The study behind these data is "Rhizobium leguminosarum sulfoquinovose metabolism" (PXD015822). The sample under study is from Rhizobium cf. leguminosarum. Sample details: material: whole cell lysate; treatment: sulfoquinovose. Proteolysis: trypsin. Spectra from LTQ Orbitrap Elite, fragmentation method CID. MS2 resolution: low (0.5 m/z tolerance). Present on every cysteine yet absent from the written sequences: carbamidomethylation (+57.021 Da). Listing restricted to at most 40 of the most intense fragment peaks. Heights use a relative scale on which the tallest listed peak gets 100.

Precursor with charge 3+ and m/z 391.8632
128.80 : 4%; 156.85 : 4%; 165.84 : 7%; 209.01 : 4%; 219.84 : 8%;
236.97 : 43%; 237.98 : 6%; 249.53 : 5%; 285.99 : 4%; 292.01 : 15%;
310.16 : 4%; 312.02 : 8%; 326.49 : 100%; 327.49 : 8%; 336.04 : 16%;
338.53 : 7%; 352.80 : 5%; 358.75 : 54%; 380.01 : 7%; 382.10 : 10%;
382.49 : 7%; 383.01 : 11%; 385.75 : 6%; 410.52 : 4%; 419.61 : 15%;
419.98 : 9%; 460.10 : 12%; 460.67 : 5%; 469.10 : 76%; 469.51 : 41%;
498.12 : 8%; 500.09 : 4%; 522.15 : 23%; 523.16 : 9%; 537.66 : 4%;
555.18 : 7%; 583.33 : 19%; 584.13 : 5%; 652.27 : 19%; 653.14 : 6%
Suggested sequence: VHVGEPGGEHR
Estimated confidence: 99%
Also possible: nothing close
Modifications: none | Theoretical neutral mass: 1172.5687 Da | Error: -0.8 ppm | Bond coverage: 8 of 10 | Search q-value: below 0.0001 | Measured neutral mass: 1172.568 Da
Peak assignments:
a2 209.01
b2 236.97
y4^2 249.53
b6^2 310.16
y2 312.02
y6^2 326.49
b3 336.04
b7^2 338.53
y7-H2O^2 382.10
y8^2 419.61
y9-H2O^2 460.10
y9^2 469.10
y4 498.12
b10^2 500.09
b5 522.15
b5 isotope 523.16
y10^2 537.66
y5 555.18
y6 652.27
y6 isotope 653.14